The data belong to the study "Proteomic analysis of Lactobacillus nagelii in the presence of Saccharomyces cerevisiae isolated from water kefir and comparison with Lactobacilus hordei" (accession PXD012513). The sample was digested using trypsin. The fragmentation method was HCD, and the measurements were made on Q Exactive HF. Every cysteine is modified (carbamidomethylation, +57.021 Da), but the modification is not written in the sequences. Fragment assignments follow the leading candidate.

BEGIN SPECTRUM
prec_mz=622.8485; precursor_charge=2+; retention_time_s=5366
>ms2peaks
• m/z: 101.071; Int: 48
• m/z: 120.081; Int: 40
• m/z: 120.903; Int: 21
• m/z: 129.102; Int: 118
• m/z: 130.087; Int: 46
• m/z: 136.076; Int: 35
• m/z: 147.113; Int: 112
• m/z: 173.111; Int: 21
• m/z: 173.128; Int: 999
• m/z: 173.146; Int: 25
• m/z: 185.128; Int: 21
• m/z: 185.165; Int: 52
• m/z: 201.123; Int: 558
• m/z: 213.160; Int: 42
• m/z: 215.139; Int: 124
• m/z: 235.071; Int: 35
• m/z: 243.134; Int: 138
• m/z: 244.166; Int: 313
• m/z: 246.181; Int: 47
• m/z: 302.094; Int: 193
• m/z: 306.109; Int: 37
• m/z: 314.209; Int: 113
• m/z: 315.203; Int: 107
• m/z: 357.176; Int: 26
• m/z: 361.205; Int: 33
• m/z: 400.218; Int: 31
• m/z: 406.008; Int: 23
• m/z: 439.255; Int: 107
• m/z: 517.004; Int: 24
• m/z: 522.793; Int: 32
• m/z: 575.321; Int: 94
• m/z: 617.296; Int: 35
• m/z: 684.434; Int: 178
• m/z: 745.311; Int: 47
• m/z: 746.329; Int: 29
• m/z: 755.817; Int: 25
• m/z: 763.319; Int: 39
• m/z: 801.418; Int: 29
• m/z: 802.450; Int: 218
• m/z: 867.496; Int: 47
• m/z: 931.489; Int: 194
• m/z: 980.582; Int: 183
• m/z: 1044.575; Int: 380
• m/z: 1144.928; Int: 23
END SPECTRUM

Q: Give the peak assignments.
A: 129.102 y1-H2O+; 130.087 y1-NH3+; 147.113 y1+; 173.128 a2+; 185.128 int(LA); 185.165 int(VL-CO); 201.123 b2+; 213.160 int(VL); 215.139 int(LE-CO); 243.134 int(LE); 244.166 y2+; 314.209 b3+; 315.203 y3+; 357.176 int(LEN); 522.793 y9++; 575.321 y5+; 802.450 y7+; 867.496 y8-CH4SO+; 931.489 y8+; 980.582 y9-CH4SO+; 1044.575 y9+

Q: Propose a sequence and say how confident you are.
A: TVLENIM(+15.99)LAPK
Assignment confidence: 99%
Other contenders: none close

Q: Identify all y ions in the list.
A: y1, y2, y3, y5, y7, y8 and y9.

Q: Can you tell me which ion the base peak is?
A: At m/z 173.128 the ion is a2+, which denotes the first 2 residues (TV), charge 1+, minus CO.

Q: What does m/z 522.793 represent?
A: m/z 522.793 is labelled y9++, which refers to the last 9 residues (LENIMLAPK), charge 2+.

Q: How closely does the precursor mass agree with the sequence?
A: The theoretical m/z is 622.8496, which gives an error of -1.7 ppm.